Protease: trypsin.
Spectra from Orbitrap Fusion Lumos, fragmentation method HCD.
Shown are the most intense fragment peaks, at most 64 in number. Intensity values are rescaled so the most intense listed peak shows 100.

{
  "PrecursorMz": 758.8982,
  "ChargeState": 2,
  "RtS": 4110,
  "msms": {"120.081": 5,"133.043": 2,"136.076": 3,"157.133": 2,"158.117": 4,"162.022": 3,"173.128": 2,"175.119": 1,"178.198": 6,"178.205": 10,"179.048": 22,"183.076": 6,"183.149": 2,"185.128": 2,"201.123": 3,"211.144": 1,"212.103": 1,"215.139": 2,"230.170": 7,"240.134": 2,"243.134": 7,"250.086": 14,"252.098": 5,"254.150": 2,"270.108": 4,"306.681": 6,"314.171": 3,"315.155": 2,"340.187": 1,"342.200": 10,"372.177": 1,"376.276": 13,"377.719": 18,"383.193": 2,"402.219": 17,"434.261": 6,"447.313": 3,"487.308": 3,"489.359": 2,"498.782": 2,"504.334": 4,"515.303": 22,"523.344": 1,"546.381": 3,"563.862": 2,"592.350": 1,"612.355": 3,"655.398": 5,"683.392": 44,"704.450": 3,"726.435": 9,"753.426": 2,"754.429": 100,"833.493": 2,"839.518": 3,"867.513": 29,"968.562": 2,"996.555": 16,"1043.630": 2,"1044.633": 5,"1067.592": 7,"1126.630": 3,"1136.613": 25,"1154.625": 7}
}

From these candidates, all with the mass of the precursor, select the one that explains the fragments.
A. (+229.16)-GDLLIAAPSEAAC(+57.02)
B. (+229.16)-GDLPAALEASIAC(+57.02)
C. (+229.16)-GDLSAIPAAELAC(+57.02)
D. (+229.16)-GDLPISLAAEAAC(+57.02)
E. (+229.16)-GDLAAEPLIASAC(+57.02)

The answer is (+229.16)-GDLPAALEASIAC(+57.02), option B.

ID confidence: near certain, 99%
What each peak is: 133.043 immonium C(cam), 157.133 int AL-CO, 173.128 int SI-CO, 179.048 y1, 183.149 int LP-CO, 185.128 int AL, 201.123 int SI, 211.144 int LP, 215.139 int LE-CO, 230.170 whole tag, 240.134 int PAA, 243.134 int LE, 250.086 y2, 314.171 int ALE, 402.219 b2, 487.308 a3, 515.303 b3, 612.355 b4, 655.398 a5, 683.392 b5, 726.435 a6, 754.429 b6, 839.518 a7, 867.513 b7, 968.562 a8, 996.555 b8, 1067.592 b9, 1126.630 a10, 1136.613 b10-H2O, 1154.625 b10